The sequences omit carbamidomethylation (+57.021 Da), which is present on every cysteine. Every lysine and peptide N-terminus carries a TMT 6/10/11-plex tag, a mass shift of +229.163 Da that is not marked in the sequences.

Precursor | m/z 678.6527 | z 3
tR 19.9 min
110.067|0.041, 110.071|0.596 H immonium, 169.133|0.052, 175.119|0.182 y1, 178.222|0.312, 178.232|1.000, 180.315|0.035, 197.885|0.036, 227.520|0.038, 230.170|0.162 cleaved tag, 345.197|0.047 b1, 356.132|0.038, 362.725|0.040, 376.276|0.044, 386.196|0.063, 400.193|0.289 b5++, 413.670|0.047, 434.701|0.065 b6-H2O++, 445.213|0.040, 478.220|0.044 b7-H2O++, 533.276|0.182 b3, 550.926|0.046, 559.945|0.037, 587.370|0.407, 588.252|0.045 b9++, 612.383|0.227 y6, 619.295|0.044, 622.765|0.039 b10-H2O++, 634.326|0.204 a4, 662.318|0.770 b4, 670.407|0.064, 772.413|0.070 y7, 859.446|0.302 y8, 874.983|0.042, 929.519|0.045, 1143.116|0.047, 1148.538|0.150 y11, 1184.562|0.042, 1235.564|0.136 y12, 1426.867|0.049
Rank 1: DTSEHSSSDSCPVAAVR 99%
Precursor error: +2.0 ppm
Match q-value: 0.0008
Precursor neutral mass: 2032.936 Da

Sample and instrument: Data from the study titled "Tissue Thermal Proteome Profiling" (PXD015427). The sample was obtained from Rattus norvegicus. Proteolysis: trypsin. Instrument = Q Exactive; fragmentation = HCD.